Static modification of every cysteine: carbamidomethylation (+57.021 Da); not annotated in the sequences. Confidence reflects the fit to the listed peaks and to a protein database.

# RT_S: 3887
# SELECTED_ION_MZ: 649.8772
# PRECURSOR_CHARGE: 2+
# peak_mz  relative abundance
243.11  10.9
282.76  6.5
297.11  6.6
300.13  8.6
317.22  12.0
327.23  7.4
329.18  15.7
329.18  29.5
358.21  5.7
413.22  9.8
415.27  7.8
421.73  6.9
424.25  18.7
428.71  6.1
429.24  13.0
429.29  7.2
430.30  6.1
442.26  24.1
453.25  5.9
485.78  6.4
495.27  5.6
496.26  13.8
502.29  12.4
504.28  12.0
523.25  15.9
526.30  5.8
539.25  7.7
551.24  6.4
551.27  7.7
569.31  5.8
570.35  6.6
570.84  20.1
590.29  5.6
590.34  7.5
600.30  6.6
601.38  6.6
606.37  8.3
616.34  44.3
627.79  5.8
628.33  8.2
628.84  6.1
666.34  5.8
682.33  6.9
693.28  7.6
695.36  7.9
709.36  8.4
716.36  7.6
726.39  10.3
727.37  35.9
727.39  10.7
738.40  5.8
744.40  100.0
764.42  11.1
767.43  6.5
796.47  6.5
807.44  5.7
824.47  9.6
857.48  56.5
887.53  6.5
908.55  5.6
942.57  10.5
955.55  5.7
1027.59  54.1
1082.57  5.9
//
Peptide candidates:
1. SAIGLIQNANIGK: 99%
Modified residues: none
Formula: C56H99N17O18
Precursor mass error: +3.4 ppm
Intensity explained: 54%
Bonds covered: 8 of 12
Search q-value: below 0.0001
From protein: Putative cargo-transport protein ypp1 (ypp1, O94441)
Location: 174-186
Taxon: Schizosaccharomyces pombe
Observed mass: 1297.740 Da
Peak assignments:
internal-QN: 243.11
internal-NAN: 300.13
y3: 317.22
b4: 329.18
b5-H2O: 424.25
y8^2+: 429.24
b5: 442.26
y9^2+: 485.78
y11^2+: 570.84
y12^2+: 606.37
y6: 616.34
y7-NH3: 727.37
y7: 744.40
y8: 857.48
y10: 1027.59

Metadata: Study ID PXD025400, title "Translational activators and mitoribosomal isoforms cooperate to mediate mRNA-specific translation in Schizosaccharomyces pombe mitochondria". The sample was sourced from Schizosaccharomyces pombe 927. Conditions of this sample: material: mitochondria; extract: anti-cMyc immunoprecipitate. Proteolysis: trypsin. Spectra were acquired on timsTOF Pro.